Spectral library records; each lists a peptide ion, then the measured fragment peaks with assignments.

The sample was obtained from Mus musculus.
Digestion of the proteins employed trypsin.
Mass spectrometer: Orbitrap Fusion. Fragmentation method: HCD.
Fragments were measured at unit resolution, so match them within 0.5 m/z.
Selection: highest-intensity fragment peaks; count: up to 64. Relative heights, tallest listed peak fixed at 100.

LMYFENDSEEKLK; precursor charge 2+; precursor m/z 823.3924
129.16 : 42 (y1-H2O)
130.12 : 16
136.12 : 49 (Imm-Y)
147.08 : 18 (y1)
169.15 : 43
175.12 : 37
217.16 : 65 (a2)
239.13 : 32
245.15 : 45 (b2)
249.17 : 34
267.15 : 100
283.14 : 28
304.27 : 20
311.10 : 13
320.14 : 39
338.22 : 41
388.26 : 12 (y3)
408.12 : 19 (b3)
423.33 : 14
451.21 : 32
580.26 : 14
587.41 : 24
588.41 : 17
589.43 : 31
602.56 : 11
620.00 : 20 (y10²⁺)
661.71 : 22
662.43 : 30
667.29 : 19
692.62 : 12
701.57 : 44 (y11²⁺)
733.32 : 19 (y6)
738.33 : 25
757.57 : 30
767.06 : 34 (y12²⁺)
796.33 : 29
805.65 : 23
814.67 : 96 (prec-H2O²⁺)
815.36 : 49 (prec-NH3²⁺)
851.50 : 29
909.48 : 21
945.36 : 17 (y8-NH3)
946.71 : 15
962.45 : 35 (y8)
963.43 : 16 (y8 iso1)
966.44 : 20
1050.45 : 22
1052.68 : 17
1067.54 : 42
1068.59 : 22
1091.50 : 41 (y9)
1092.52 : 27 (y9 iso1)
1196.59 : 64
1197.52 : 32
1238.62 : 33 (y10)
1239.62 : 35
1240.70 : 12
1309.64 : 36
1310.61 : 21
1380.67 : 97
1381.67 : 53
1401.70 : 21 (y11)
1402.71 : 28
1509.73 : 14
Posterior probability: 99%

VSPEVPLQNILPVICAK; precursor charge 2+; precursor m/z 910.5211
129.11 : 12 (y1-H2O)
147.09 : 7 (y1)
159.12 : 7 (a2)
173.10 : 11
183.11 : 8
199.18 : 8
201.14 : 13 (y2-NH3)
217.18 : 9
227.17 : 38
245.17 : 9
296.15 : 7
298.17 : 10
314.21 : 26
315.23 : 12
321.18 : 6 (y3)
326.21 : 35
359.24 : 10
385.23 : 6 (a4)
413.24 : 26 (b4)
427.20 : 6
430.22 : 7
453.29 : 6
461.17 : 5
484.27 : 8 (a5)
512.31 : 14 (b5)
516.29 : 5 (y5-NH3)
566.37 : 9
614.34 : 6
630.41 : 32 (y6)
631.35 : 9 (y6 iso1)
648.36 : 7
655.06 : 35 (y12²⁺)
679.42 : 10
704.66 : 13 (y13²⁺)
743.55 : 17 (y7)
783.58 : 5
817.62 : 21 (y15²⁺)
856.55 : 6 (y8)
875.56 : 9
881.30 : 5
924.50 : 6
970.61 : 14 (y9)
971.69 : 9 (y9 iso1)
976.53 : 8
988.62 : 7
1063.55 : 31
1064.57 : 13
1086.52 : 5
1087.63 : 5
1098.66 : 10 (y10)
1099.65 : 6 (y10 iso1)
1107.67 : 6
1109.85 : 6
1130.58 : 6
1176.68 : 17
1177.61 : 11
1186.89 : 7
1287.60 : 6
1304.68 : 10
1305.67 : 7
1308.77 : 100 (y12)
1309.73 : 52 (y12 iso1)
1375.66 : 10
1376.70 : 7
Posterior probability: 99%

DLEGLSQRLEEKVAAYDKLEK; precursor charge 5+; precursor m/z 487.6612
129.11 : 27 (y1-H2O)
130.10 : 8
136.11 : 11 (Imm-Y)
143.16 : 19
147.12 : 8 (y1)
183.14 : 11
201.15 : 100 (a2)
202.15 : 13
229.17 : 12 (b2)
240.14 : 7
258.15 : 6 (y2-H2O)
259.32 : 5
327.35 : 4
359.37 : 3
369.29 : 3
389.17 : 8
390.20 : 4
398.27 : 4
416.84 : 7
469.51 : 10
478.30 : 13
482.61 : 22
517.37 : 6 (y4)
518.66 : 7
520.25 : 8
543.64 : 12
548.15 : 44
552.86 : 7
607.68 : 9 (y15³⁺)
624.57 : 9
630.64 : 12
632.40 : 10 (y5)
636.71 : 45 (y16³⁺)
693.35 : 6
743.46 : 8 (b7)
744.43 : 4 (b7 iso1)
761.35 : 3
771.54 : 4
795.42 : 7 (y6)
796.44 : 4 (y6 iso1)
836.66 : 4
866.43 : 9 (y7)
867.45 : 7
871.44 : 5 (a8)
895.41 : 4
896.42 : 4
900.65 : 2
913.49 : 2
914.47 : 1
937.49 : 16 (y8)
938.50 : 10 (y8 iso1)
939.42 : 3
1024.46 : 4
1025.50 : 3
1036.59 : 4 (y9)
1037.56 : 3 (y9 iso1)
1041.56 : 3
1042.56 : 2
Posterior probability: 99%